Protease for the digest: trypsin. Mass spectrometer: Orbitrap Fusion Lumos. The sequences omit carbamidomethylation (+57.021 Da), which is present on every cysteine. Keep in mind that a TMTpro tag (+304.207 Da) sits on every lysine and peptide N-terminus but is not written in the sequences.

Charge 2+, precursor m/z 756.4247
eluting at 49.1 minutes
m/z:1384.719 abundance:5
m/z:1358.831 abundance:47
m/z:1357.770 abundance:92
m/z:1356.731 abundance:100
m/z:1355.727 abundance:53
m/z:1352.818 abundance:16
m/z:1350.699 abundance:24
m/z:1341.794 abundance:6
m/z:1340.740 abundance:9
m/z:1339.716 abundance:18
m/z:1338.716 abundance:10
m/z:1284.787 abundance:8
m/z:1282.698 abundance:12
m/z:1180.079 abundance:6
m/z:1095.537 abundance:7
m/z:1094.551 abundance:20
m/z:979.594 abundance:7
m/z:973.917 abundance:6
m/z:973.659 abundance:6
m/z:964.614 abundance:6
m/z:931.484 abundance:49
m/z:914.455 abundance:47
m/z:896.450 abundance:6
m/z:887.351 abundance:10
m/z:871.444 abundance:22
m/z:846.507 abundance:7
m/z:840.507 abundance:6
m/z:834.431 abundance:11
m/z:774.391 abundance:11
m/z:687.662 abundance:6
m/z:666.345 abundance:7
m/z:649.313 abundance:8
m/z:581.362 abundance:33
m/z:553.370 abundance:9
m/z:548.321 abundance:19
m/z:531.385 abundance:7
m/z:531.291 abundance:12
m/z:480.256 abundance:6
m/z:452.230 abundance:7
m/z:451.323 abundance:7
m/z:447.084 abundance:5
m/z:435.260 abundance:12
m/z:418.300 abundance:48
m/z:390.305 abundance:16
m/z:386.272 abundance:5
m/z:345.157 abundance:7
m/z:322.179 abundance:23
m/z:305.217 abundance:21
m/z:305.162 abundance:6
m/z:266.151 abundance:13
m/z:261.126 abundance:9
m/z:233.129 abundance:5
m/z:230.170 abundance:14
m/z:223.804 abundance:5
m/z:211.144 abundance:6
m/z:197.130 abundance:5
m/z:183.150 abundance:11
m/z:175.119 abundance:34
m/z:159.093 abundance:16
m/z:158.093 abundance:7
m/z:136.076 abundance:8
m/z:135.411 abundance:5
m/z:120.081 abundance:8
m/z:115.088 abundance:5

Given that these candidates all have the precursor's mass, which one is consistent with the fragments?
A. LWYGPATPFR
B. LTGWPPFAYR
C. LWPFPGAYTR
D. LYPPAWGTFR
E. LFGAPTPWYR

Pick D, LYPPAWGTFR.

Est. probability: 99%
Identified fragments:
- 120.081: F immonium
- 136.076: Y immonium
- 158.093: y1-NH3
- 159.093: W immonium
- 175.119: y1
- 266.151: internal PPA
- 305.162: y2-NH3
- 305.217: tag ion
- 345.157: internal WGT
- 390.305: a1
- 418.300: b1
- 452.230: internal PPAW
- 480.256: y4
- 553.370: a2
- 581.362: b2
- 649.313: y5-NH3
- 666.345: y5
- 834.431: y7
- 846.507: b5
- 914.455: y8-NH3
- 931.484: y8
- 1094.551: y9